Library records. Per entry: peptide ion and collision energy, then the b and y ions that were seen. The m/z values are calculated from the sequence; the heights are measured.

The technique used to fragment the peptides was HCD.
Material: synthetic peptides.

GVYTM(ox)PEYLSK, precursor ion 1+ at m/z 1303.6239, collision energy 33
• m/z 147.11 intensiteit 14 y1
• m/z 234.14 intensiteit 65 y2
• m/z 320.16 intensiteit 43 b3
• m/z 347.23 intensiteit 68 y3
• m/z 421.21 intensiteit 115 b4
• m/z 510.29 intensiteit 212 y4
• m/z 568.24 intensiteit 56 b5
• m/z 639.33 intensiteit 17 y5
• m/z 665.30 intensiteit 15 b6
• m/z 736.39 intensiteit 1000 y6
• m/z 794.34 intensiteit 36 b7
• m/z 883.42 intensiteit 49 y7
• m/z 957.40 intensiteit 50 b8
• m/z 984.47 intensiteit 31 y8
• m/z 1070.49 intensiteit 30 b9
• m/z 1147.53 intensiteit 33 y9

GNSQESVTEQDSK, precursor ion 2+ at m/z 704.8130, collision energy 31
• m/z 172.07 intensiteit 168 b2
• m/z 234.14 intensiteit 166 y2
• m/z 259.10 intensiteit 114 b3
• m/z 349.17 intensiteit 78 y3
• m/z 477.23 intensiteit 149 y4
• m/z 606.27 intensiteit 193 y5
• m/z 707.32 intensiteit 1000 y6
• m/z 806.39 intensiteit 249 y7
• m/z 893.42 intensiteit 518 y8
• m/z 1022.46 intensiteit 413 y9
• m/z 1150.52 intensiteit 99 y10

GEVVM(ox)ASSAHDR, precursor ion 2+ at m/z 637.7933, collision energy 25
• m/z 175.12 intensiteit 94 y1
• m/z 187.07 intensiteit 270 b2
• m/z 286.14 intensiteit 728 b3
• m/z 290.15 intensiteit 78 y2
• m/z 385.21 intensiteit 253 b4
• m/z 427.20 intensiteit 226 y3
• m/z 445.69 intensiteit 331 y8++
• m/z 495.23 intensiteit 814 y9++
• m/z 498.24 intensiteit 64 y4
• m/z 532.24 intensiteit 102 b5
• m/z 544.76 intensiteit 637 y10++
• m/z 585.27 intensiteit 244 y5
• m/z 603.28 intensiteit 180 b6
• m/z 609.28 intensiteit 57 y11++
• m/z 672.31 intensiteit 597 y6
• m/z 743.34 intensiteit 785 y7
• m/z 890.38 intensiteit 1000 y8
• m/z 989.45 intensiteit 349 y9

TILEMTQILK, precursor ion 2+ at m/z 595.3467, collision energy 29
• m/z 147.11 intensiteit 47 y1
• m/z 215.14 intensiteit 586 b2
• m/z 260.20 intensiteit 43 y2
• m/z 328.22 intensiteit 65 b3
• m/z 373.28 intensiteit 38 y3
• m/z 457.27 intensiteit 24 b4
• m/z 488.28 intensiteit 42 y8++
• m/z 501.34 intensiteit 35 y4
• m/z 544.82 intensiteit 3 y9++
• m/z 588.31 intensiteit 4 b5
• m/z 602.39 intensiteit 104 y5
• m/z 733.43 intensiteit 305 y6
• m/z 862.47 intensiteit 384 y7
• m/z 930.50 intensiteit 4 b8
• m/z 975.55 intensiteit 1000 y8
• m/z 1088.64 intensiteit 11 y9

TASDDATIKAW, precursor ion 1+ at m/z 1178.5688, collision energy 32
• m/z 173.09 intensiteit 135 b2
• m/z 404.23 intensiteit 621 y3
• m/z 490.18 intensiteit 258 b5
• m/z 517.31 intensiteit 302 y4
• m/z 561.22 intensiteit 176 b6
• m/z 662.26 intensiteit 310 b7
• m/z 775.35 intensiteit 249 b8
• m/z 974.48 intensiteit 1000 b10

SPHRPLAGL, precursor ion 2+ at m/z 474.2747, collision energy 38
• m/z 132.10 intensiteit 382 y1
• m/z 185.09 intensiteit 187 b2
• m/z 189.12 intensiteit 364 y2
• m/z 239.63 intensiteit 48 b4++
• m/z 260.16 intensiteit 41 y3
• m/z 288.16 intensiteit 78 b5++
• m/z 322.15 intensiteit 40 b3
• m/z 344.70 intensiteit 95 b6++
• m/z 380.22 intensiteit 25 b7++
• m/z 382.23 intensiteit 394 y7++
• m/z 408.73 intensiteit 57 b8++
• m/z 430.76 intensiteit 144 y8++
• m/z 470.30 intensiteit 159 y5
• m/z 478.25 intensiteit 131 b4
• m/z 626.40 intensiteit 531 y6
• m/z 688.39 intensiteit 77 b6
• m/z 759.43 intensiteit 68 b7
• m/z 763.46 intensiteit 1000 y7
• m/z 816.45 intensiteit 86 b8
• m/z 860.51 intensiteit 87 y8

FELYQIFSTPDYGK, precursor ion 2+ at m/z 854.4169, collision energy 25
• m/z 147.11 intensiteit 16 y1
• m/z 204.13 intensiteit 122 y2
• m/z 277.12 intensiteit 684 b2
• m/z 367.20 intensiteit 112 y3
• m/z 390.20 intensiteit 533 b3
• m/z 482.22 intensiteit 22 y4
• m/z 553.27 intensiteit 133 b4
• m/z 578.29 intensiteit 37 y10++
• m/z 579.28 intensiteit 534 y5
• m/z 659.82 intensiteit 38 y11++
• m/z 680.33 intensiteit 215 y6
• m/z 681.32 intensiteit 240 b5
• m/z 716.36 intensiteit 48 y12++
• m/z 767.36 intensiteit 417 y7
• m/z 780.88 intensiteit 9 y13++
• m/z 794.41 intensiteit 222 b6
• m/z 914.43 intensiteit 1000 y8
• m/z 941.48 intensiteit 75 b7
• m/z 1027.51 intensiteit 597 y9
• m/z 1028.51 intensiteit 219 b8
• m/z 1129.56 intensiteit 29 b9
• m/z 1155.57 intensiteit 406 y10
• m/z 1318.63 intensiteit 315 y11
• m/z 1341.64 intensiteit 3 b11
• m/z 1431.72 intensiteit 140 y12
• m/z 1504.70 intensiteit 9 b12
• m/z 1560.76 intensiteit 8 y13
• m/z 1561.72 intensiteit 7 b13

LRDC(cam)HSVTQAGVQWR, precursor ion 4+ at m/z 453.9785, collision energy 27
• m/z 175.12 intensiteit 119 y1
• m/z 245.13 intensiteit 57 y3++
• m/z 294.67 intensiteit 36 y4++
• m/z 323.82 intensiteit 28 b8+++
• m/z 341.66 intensiteit 31 b5++
• m/z 361.20 intensiteit 305 y2
• m/z 366.51 intensiteit 39 b9+++
• m/z 385.17 intensiteit 91 b6++
• m/z 385.22 intensiteit 22 b3
• m/z 390.19 intensiteit 37 b10+++
• m/z 434.71 intensiteit 136 b7++
• m/z 485.23 intensiteit 253 b8++
• m/z 489.26 intensiteit 1000 y3
• m/z 549.26 intensiteit 596 b9++
• m/z 567.27 intensiteit 42 y14+++
• m/z 584.78 intensiteit 216 b10++
• m/z 588.33 intensiteit 204 y4
• m/z 613.29 intensiteit 795 b11++
• m/z 645.35 intensiteit 299 y5
• m/z 662.82 intensiteit 25 b12++
• m/z 682.31 intensiteit 48 b5
• m/z 716.38 intensiteit 98 y6
• m/z 769.34 intensiteit 24 b6
• m/z 868.41 intensiteit 79 b7
• m/z 969.46 intensiteit 25 b8

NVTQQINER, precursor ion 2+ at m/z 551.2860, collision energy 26
• m/z 175.12 intensiteit 23 y1
• m/z 214.12 intensiteit 275 b2
• m/z 304.16 intensiteit 23 y2
• m/z 315.17 intensiteit 54 b3
• m/z 394.21 intensiteit 28 y6++
• m/z 418.20 intensiteit 127 y3
• m/z 443.22 intensiteit 12 b4
• m/z 444.73 intensiteit 161 y7++
• m/z 494.26 intensiteit 18 y8++
• m/z 531.29 intensiteit 136 y4
• m/z 571.28 intensiteit 28 b5
• m/z 659.35 intensiteit 256 y5
• m/z 684.37 intensiteit 14 b6
• m/z 787.41 intensiteit 263 y6
• m/z 888.45 intensiteit 1000 y7
• m/z 987.52 intensiteit 5 y8

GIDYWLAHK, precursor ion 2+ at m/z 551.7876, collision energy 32
• m/z 147.11 intensiteit 132 y1
• m/z 171.11 intensiteit 459 b2
• m/z 284.17 intensiteit 379 y2
• m/z 286.14 intensiteit 404 b3
• m/z 327.69 intensiteit 26 y5++
• m/z 355.21 intensiteit 302 y3
• m/z 409.22 intensiteit 69 y6++
• m/z 449.20 intensiteit 38 b4
• m/z 466.73 intensiteit 200 y7++
• m/z 468.29 intensiteit 345 y4
• m/z 523.28 intensiteit 36 y8++
• m/z 635.28 intensiteit 37 b5
• m/z 654.37 intensiteit 522 y5
• m/z 817.44 intensiteit 387 y6
• m/z 932.46 intensiteit 1000 y7
• m/z 956.46 intensiteit 22 b8

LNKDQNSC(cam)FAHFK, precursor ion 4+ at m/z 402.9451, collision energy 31
• m/z 147.11 intensiteit 345 y1
• m/z 216.12 intensiteit 38 y3++
• m/z 228.13 intensiteit 44 b2
• m/z 251.64 intensiteit 45 y4++
• m/z 294.18 intensiteit 636 y2
• m/z 300.16 intensiteit 28 b5++
• m/z 325.18 intensiteit 118 y5++
• m/z 357.18 intensiteit 132 b6++
• m/z 405.19 intensiteit 184 y6++
• m/z 431.24 intensiteit 590 y3
• m/z 448.71 intensiteit 148 y7++
• m/z 461.22 intensiteit 29 y11+++
• m/z 471.26 intensiteit 46 b4
• m/z 502.28 intensiteit 827 y4
• m/z 627.27 intensiteit 47 y10++
• m/z 649.35 intensiteit 1000 y5
• m/z 809.38 intensiteit 318 y6
• m/z 896.41 intensiteit 171 y7
• m/z 1010.45 intensiteit 94 y8

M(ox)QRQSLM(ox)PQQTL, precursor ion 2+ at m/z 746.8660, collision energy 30
• m/z 132.10 intensiteit 42 y1
• m/z 233.15 intensiteit 69 y2
• m/z 276.10 intensiteit 14 b2
• m/z 361.21 intensiteit 92 y3
• m/z 380.69 intensiteit 27 b6++
• m/z 432.20 intensiteit 28 b3
• m/z 454.21 intensiteit 140 b7++
• m/z 489.27 intensiteit 10 y4
• m/z 502.74 intensiteit 16 b8++
• m/z 560.26 intensiteit 38 b4
• m/z 566.77 intensiteit 65 b9++
• m/z 586.32 intensiteit 366 y5
• m/z 630.79 intensiteit 98 b10++
• m/z 647.29 intensiteit 37 b5
• m/z 681.32 intensiteit 53 b11++
• m/z 733.35 intensiteit 39 y6
• m/z 760.38 intensiteit 180 b6
• m/z 907.41 intensiteit 1000 b7
• m/z 1132.52 intensiteit 112 b9
• m/z 1217.63 intensiteit 11 y10
• m/z 1260.58 intensiteit 24 b10

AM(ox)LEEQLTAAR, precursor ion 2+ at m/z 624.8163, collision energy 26
• m/z 175.12 intensiteit 66 y1
• m/z 219.08 intensiteit 740 b2
• m/z 246.16 intensiteit 96 y2
• m/z 317.19 intensiteit 173 y3
• m/z 332.16 intensiteit 236 b3
• m/z 418.24 intensiteit 283 y4
• m/z 459.24 intensiteit 4 y8++
• m/z 461.21 intensiteit 165 b4
• m/z 515.78 intensiteit 60 y9++
• m/z 531.32 intensiteit 205 y5
• m/z 589.30 intensiteit 127 y10++
• m/z 590.25 intensiteit 61 b5
• m/z 659.38 intensiteit 250 y6
• m/z 718.31 intensiteit 31 b6
• m/z 788.43 intensiteit 521 y7
• m/z 831.39 intensiteit 64 b7
• m/z 917.47 intensiteit 550 y8
• m/z 932.44 intensiteit 29 b8
• m/z 1003.48 intensiteit 13 b9
• m/z 1030.55 intensiteit 1000 y9
• m/z 1074.51 intensiteit 12 b10

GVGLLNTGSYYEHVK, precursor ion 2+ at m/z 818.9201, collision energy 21
• m/z 147.11 intensiteit 491 y1
• m/z 214.12 intensiteit 177 b3
• m/z 246.18 intensiteit 229 y2
• m/z 327.20 intensiteit 614 b4
• m/z 383.24 intensiteit 117 y3
• m/z 440.29 intensiteit 552 b5
• m/z 512.28 intensiteit 124 y4
• m/z 554.33 intensiteit 75 b6
• m/z 599.28 intensiteit 97 y10++
• m/z 655.38 intensiteit 193 b7
• m/z 655.82 intensiteit 489 y11++
• m/z 675.35 intensiteit 206 y5
• m/z 696.33 intensiteit 88 b13++
• m/z 712.36 intensiteit 110 y12++
• m/z 740.88 intensiteit 987 y13++
• m/z 745.87 intensiteit 263 b14++
• m/z 838.41 intensiteit 183 y6
• m/z 925.44 intensiteit 211 y7
• m/z 982.46 intensiteit 701 y8
• m/z 1083.51 intensiteit 541 y9
• m/z 1197.55 intensiteit 1000 y10
• m/z 1310.64 intensiteit 497 y11
• m/z 1391.66 intensiteit 88 b13
• m/z 1490.73 intensiteit 84 b14